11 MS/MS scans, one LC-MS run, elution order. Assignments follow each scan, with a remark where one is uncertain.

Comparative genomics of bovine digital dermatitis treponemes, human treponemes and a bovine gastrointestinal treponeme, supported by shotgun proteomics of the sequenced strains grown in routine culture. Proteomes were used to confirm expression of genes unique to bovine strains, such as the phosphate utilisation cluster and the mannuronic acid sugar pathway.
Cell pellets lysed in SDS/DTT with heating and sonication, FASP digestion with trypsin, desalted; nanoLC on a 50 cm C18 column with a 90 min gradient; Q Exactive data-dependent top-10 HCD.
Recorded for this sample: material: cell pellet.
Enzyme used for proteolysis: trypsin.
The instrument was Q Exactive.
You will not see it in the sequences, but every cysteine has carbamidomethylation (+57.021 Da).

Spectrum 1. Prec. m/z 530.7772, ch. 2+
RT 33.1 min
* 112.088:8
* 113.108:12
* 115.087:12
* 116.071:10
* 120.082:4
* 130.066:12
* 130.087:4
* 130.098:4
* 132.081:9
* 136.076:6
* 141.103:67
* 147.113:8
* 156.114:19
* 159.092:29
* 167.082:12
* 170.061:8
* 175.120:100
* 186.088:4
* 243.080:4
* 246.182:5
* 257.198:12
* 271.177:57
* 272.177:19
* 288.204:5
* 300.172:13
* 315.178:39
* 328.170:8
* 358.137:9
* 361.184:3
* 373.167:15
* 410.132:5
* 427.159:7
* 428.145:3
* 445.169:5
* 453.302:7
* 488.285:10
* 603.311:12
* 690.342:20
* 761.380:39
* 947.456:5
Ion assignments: [(147.113, "y1 +K"), (246.182, "y2 +V"), (488.285, "y5 +GNA"), (603.311, "y6 +N[Deamidated]"), (690.342, "y7 +S"), (761.380, "y8 +A"), (947.456, "y9 +W"), (300.172, "b2 +IW"), (130.087, "y1-NH3"), (272.177, "a2"), (358.137, "internal N[Deamidated]GNA"), (159.092, "imm. W")]
Top hit: IWASN[Deamidated]GNAVK
Probability correct: 98%
Alternatives: -
Mods: deamidation on N5
Intensity explained: 28%
Neutral mass: 1059.540 Da
Stretches of unproven order: G6-A8

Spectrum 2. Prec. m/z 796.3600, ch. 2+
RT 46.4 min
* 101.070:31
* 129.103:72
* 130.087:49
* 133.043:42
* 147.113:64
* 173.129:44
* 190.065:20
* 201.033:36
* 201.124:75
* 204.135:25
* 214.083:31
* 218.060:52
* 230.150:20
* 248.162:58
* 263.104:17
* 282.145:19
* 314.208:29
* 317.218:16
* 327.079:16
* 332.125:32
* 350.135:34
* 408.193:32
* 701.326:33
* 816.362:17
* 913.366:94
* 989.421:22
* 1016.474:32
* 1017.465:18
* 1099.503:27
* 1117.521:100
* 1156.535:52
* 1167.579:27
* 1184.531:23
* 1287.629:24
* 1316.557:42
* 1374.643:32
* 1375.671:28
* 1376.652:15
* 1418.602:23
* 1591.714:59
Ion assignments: [(147.113, "y1 +K"), (248.162, "y2 +T"), (408.193, "y3 +C"), (816.362, "y7"), (1016.474, "y9 +SI"), (1117.521, "y10 +T"), (1287.629, "y12 +GL"), (218.060, "b2 +GC"), (913.366, "b9"), (1184.531, "b12 +LSA"), (129.103, "y1-H2O"), (130.087, "y1-NH3"), (230.150, "y2-H2O"), (1099.503, "y10-H2O"), (190.065, "a2"), (1156.535, "a12"), (1591.714, "precursor"), (173.129, "internal SI-CO"), (201.124, "internal SI"), (133.043, "imm. C(cam)")]
Top hit: GCSGLTSIDLSACTK + a sodium ion in place of a proton (+21.982 Da) (site open)
Probability correct: 90%
Alternatives: -
Neutral mass: 1590.705 Da

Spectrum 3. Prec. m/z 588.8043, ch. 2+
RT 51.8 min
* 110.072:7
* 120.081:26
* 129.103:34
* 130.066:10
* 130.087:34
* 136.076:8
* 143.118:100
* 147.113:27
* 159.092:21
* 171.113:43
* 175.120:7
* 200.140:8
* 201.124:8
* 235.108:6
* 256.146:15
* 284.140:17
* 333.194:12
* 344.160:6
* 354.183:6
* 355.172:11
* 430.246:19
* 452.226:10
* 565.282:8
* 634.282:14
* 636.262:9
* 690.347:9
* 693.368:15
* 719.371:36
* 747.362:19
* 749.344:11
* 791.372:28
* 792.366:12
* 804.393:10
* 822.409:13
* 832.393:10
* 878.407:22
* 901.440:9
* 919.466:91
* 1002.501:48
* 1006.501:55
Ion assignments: [(147.113, "y1 +K"), (333.194, "y2 +W"), (430.246, "y3 +P"), (822.409, "y6 +E[Cation:Na]QL"), (919.466, "y7 +P"), (1006.501, "y8 +S"), (171.113, "b2 +GL"), (634.282, "b6"), (747.362, "b7 +L"), (129.103, "y1-H2O"), (130.087, "y1-NH3"), (804.393, "y6-H2O"), (143.118, "a2"), (719.371, "a7"), (201.124, "internal LS"), (256.146, "internal PW-CO"), (284.140, "internal PW"), (159.092, "imm. W")]
Top hit: GLSPEQLPWK plus a sodium ion in place of a proton (+21.982 Da), site not determined
Probability correct: 90%
Alternatives: -
Neutral mass: 1175.594 Da

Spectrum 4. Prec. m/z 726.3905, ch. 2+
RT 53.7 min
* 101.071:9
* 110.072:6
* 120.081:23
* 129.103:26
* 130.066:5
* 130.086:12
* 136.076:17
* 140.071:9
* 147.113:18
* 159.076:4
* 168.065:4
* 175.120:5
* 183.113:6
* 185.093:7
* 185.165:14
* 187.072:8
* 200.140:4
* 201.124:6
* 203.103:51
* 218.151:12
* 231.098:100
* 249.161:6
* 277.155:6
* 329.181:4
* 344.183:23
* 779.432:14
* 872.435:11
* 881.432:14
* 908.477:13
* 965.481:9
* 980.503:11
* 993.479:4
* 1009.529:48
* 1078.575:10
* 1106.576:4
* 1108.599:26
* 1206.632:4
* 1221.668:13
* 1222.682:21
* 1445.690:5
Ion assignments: [(147.113, "y1 +K"), (218.151, "y2 +A"), (908.477, "y8"), (1009.529, "y9 +T"), (1108.599, "y10 +V"), (1221.668, "y11 +L"), (231.098, "b2 +TE"), (344.183, "b3 +L"), (993.479, "b9"), (1106.576, "b10 +L"), (129.103, "y1-H2O"), (130.086, "y1-NH3"), (200.140, "y2-H2O"), (201.124, "y2-NH3"), (329.181, "y3-NH3"), (203.103, "a2"), (1078.575, "a10"), (101.071, "imm. Q")]
Top hit: TELVTELQGLQAK + a sodium ion in place of a proton (+21.982 Da) (site open)
Probability correct: 90%
Alternatives: -
Neutral mass: 1450.766 Da

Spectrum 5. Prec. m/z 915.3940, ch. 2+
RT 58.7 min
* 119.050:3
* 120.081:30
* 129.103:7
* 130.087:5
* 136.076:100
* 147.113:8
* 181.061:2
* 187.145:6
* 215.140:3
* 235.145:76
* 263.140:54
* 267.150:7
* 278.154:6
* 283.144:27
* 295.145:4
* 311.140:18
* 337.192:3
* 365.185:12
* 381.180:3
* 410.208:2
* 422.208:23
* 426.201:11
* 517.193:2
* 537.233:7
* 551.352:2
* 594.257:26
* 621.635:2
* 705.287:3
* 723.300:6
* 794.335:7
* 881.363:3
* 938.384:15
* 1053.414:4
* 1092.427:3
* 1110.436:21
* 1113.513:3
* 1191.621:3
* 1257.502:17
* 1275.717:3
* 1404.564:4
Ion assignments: [(147.113, "y1 +K"), (278.154, "y2 +M"), (365.185, "y3 +S"), (422.208, "y4 +G"), (537.233, "y5 +D"), (594.257, "y6 +G"), (723.300, "y7 +E"), (794.335, "y8 +A"), (881.363, "y9 +S"), (938.384, "y10 +G"), (1053.414, "y11 +N[Deamidated]"), (1110.436, "y12 +G"), (1257.502, "y13 +F"), (1404.564, "y14 +F"), (263.140, "b2 +YV"), (426.201, "b3 +Y"), (129.103, "y1-H2O"), (130.087, "y1-NH3"), (705.287, "y7-H2O"), (1092.427, "y12-H2O"), (235.145, "a2"), (267.150, "internal FF-CO"), (283.144, "internal YF-CO"), (295.145, "internal FF"), (311.140, "internal YF"), (410.208, "internal VYF"), (120.081, "imm. F"), (136.076, "imm. Y")]
Top hit: YVYFFGN[Deamidated]GSAEGDGSMK
Probability correct: 99%
Alternatives: -
Mods: deamidation on N7
Intensity explained: 93%
Neutral mass: 1828.773 Da
Stretches of unproven order: Y1-V2

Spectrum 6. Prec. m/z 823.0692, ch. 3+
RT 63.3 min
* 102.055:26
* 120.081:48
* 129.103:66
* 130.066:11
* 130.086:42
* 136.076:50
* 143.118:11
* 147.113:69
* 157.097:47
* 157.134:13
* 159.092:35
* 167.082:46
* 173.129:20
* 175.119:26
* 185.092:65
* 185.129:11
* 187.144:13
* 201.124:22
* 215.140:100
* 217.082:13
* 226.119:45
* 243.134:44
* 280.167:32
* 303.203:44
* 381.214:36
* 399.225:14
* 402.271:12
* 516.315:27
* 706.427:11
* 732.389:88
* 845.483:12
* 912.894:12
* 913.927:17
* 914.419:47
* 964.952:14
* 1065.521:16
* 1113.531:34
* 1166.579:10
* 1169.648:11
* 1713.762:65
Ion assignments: none
Top hit: unassigned
Neutral mass: 2466.186 Da

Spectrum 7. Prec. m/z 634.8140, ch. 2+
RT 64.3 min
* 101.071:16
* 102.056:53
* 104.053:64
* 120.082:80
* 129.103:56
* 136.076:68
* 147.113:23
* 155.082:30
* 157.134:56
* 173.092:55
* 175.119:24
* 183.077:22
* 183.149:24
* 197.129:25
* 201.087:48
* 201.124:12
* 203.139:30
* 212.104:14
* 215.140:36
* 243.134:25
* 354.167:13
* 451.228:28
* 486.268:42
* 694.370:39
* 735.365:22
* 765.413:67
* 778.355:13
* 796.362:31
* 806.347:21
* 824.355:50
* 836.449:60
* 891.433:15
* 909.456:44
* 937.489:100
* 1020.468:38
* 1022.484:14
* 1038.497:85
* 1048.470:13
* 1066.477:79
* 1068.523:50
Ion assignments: [(203.139, "y2 +IA"), (354.167, "y3 +E[Cation:Na]"), (694.370, "y7"), (765.413, "y8 +A"), (836.449, "y9 +A"), (937.489, "y10 +T"), (1068.523, "y11 +M"), (201.087, "b2 +EA"), (1066.477, "b11"), (183.077, "b2-H2O"), (1048.470, "b11-H2O"), (102.056, "a1"), (173.092, "a2"), (1038.497, "a11"), (104.053, "imm. M")]
Top hit: EAMTAAGAVIEIA, carrying a sodium ion in place of a proton (+21.982 Da) at an undetermined site
Probability correct: 90%
Alternatives: -
Neutral mass: 1267.613 Da

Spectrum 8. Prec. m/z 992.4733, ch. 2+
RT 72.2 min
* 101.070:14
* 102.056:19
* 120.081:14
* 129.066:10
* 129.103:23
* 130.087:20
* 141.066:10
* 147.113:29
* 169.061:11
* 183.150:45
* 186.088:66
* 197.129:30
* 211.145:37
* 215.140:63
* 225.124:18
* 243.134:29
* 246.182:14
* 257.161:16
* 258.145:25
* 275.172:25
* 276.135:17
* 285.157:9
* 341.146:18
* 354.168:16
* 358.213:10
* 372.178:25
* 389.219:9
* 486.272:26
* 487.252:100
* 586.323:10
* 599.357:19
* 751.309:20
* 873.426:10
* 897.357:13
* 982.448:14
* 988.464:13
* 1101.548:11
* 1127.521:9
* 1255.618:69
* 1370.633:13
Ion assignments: [(147.113, "y1 +K"), (246.182, "y2 +V"), (1255.618, "y11"), (1370.633, "y12 +D"), (243.134, "b2 +EI"), (372.178, "b3 +E"), (129.103, "y1-H2O"), (130.087, "y1-NH3"), (225.124, "b2-H2O"), (354.168, "b3-H2O"), (102.056, "a1"), (215.140, "a2"), (101.070, "imm. Q"), (120.081, "imm. F")]
Top hit: EIELEDPFENMGAQLVK with a sodium ion in place of a proton (+21.982 Da) (unlocalised)
Probability correct: 40%
Alternatives: -
Neutral mass: 1982.932 Da

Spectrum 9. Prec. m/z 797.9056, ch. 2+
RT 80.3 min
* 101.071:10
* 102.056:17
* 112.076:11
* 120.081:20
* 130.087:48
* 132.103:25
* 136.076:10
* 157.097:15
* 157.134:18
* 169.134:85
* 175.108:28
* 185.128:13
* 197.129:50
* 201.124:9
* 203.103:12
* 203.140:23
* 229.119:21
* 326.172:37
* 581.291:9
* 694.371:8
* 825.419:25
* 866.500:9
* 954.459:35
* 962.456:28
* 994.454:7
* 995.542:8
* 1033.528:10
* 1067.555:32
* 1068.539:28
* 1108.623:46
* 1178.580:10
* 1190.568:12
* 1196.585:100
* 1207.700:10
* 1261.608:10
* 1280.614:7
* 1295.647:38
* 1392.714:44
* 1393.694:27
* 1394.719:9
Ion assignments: [(132.103, "y1 +I"), (203.140, "y2 +A"), (581.291, "y5 +QVE[Cation:Na]"), (694.371, "y6 +L"), (825.419, "y7 +M"), (954.459, "y8 +E"), (1067.555, "y9 +L"), (1196.585, "y10 +E"), (1295.647, "y11 +V"), (1392.714, "y12 +P"), (203.103, "b2 +TT"), (185.128, "y2-H2O"), (1178.580, "y10-H2O"), (175.108, "a2"), (169.134, "internal PV-CO"), (197.129, "internal PV"), (201.124, "internal VE-CO"), (229.119, "internal VE"), (326.172, "internal PVE"), (101.071, "imm. Q"), (102.056, "imm. E")]
Top hit: TTPVELEMLQVEAI + a sodium ion in place of a proton (+21.982 Da) (site open)
Probability correct: 90%
Alternatives: -
Neutral mass: 1593.797 Da

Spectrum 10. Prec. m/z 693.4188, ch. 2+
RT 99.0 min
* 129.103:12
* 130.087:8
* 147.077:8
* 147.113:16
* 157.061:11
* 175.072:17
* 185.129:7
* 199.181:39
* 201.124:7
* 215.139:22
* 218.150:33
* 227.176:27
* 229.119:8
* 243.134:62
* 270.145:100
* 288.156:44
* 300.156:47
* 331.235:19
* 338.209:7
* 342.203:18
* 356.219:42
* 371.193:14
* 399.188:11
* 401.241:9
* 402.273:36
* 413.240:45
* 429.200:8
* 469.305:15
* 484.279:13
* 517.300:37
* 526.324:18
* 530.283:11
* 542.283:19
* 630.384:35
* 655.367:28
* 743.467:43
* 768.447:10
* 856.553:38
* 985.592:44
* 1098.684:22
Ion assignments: [(147.113, "y1 +K"), (218.150, "y2 +A"), (331.235, "y3 +L"), (402.273, "y4 +A"), (517.300, "y5 +D"), (630.384, "y6 +I"), (743.467, "y7 +L"), (856.553, "y8 +I"), (985.592, "y9 +E"), (1098.684, "y10 +I"), (175.072, "b2 +SS"), (288.156, "b3 +I"), (401.241, "b4 +I"), (530.283, "b5 +E"), (129.103, "y1-H2O"), (130.087, "y1-NH3"), (201.124, "y2-NH3"), (157.061, "b2-H2O"), (270.145, "b3-H2O"), (147.077, "a2"), (185.129, "internal AL"), (199.181, "internal II-CO"), (215.139, "internal IE-CO"), (227.176, "internal II"), (229.119, "internal ID"), (243.134, "internal IE"), (300.156, "internal IDA"), (338.209, "internal IIE-H2O"), (342.203, "internal LID"), (356.219, "internal IIE"), (371.193, "internal DALA"), (413.240, "internal LIDA"), (469.305, "internal IIEI")]
Top hit: SSIIEILIDALAK
Probability correct: 99%
Alternatives: -
Mods: none
Intensity explained: 89%
Neutral mass: 1384.823 Da
Stretches of unproven order: none

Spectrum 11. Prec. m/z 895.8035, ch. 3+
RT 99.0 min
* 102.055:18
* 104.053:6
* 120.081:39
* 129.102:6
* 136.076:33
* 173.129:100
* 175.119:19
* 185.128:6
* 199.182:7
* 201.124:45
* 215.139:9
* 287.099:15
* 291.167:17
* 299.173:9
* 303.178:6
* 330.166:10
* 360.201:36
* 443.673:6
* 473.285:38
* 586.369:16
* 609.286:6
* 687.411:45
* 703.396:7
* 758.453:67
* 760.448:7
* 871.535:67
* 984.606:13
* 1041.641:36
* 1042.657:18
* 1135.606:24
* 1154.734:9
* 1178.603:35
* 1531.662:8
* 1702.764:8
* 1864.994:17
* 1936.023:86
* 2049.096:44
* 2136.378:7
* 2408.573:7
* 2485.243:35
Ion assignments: [(175.119, "y1 +R"), (303.178, "y3 +AG"), (360.201, "y4 +G"), (473.285, "y5 +L"), (586.369, "y6 +L"), (687.411, "y7 +T"), (758.453, "y8 +A"), (871.535, "y9 +L"), (984.606, "y10 +I"), (1041.641, "y11 +G"), (1154.734, "y12 +L"), (1864.994, "y18"), (1936.023, "y19 +A"), (2049.096, "y20 +I"), (1178.603, "y23^2 +SGY"), (2485.243, "y24 +E"), (201.124, "b2 +SL"), (330.166, "b3 +E"), (1531.662, "b14"), (173.129, "a2"), (185.128, "internal IA"), (215.139, "internal TL"), (299.173, "internal IAN"), (102.055, "imm. E"), (104.053, "imm. M"), (136.076, "imm. Y")]
Top hit: SLESGYIANINSMELGILATLLGAGR plus a sodium ion in place of a proton (+21.982 Da), site not determined
Probability correct: 90%
Alternatives: -
Neutral mass: 2684.389 Da